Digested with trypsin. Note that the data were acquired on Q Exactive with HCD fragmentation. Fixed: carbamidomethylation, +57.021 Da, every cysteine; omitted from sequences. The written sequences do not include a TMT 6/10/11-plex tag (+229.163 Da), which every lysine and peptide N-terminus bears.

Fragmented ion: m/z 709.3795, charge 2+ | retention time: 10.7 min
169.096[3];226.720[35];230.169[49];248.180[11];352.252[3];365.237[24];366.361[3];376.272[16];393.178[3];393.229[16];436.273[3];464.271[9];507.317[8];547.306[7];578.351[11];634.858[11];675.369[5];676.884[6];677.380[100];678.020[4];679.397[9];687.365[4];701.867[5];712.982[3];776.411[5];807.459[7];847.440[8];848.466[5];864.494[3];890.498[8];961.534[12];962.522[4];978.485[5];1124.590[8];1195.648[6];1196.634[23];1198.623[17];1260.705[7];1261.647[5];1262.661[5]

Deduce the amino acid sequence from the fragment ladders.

Charge 2+ and m/z 709.3795 put the neutral mass of the precursor at 1416.744 Da.

y ladder, starting at 19.018 for water plus a proton, read from the C-terminus:
y1 376.272: +357.254 = K(+229.16)
y2 507.317: +131.045 = M
y3 578.351: +71.034 = A
y4 679.397: +101.046 = T
y5 807.459: +128.062 = Q
Between the last y ion and the whole peptide (MH+): 610.29 = a stretch of undetermined residues

b series from the N-terminal end, starting value H+ (1.007):
b1 393.229: +392.222 = Y with the terminal +229.16
b2 464.271: +71.042 = A

Between the cleavages of b 464.271 and y 807.459, by the precursor mass: 147.03 = M(+15.99)

Assigned peptide YAM(ox)QTAMK, theoretical mass 1416.751 Da.

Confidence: almost certain
Peaks accounted for: parent-CH4SO++ (677.38); cleaved tag (230.17); a1 (365.24); b1 (393.23); y1 (376.27); y7-CH4SO (961.53); y3 (578.35); y4 (679.40); b2 (464.27); y6-CH4SO (890.50); y2 (507.32); b6-CH4SO (847.44); b3-CH4SO (547.31); y5 (807.46); b4-CH4SO (675.37); b7-CH4SO (978.49); b5-CH4SO (776.41); y7-CH4SO M+1 (962.52); a2 (436.27)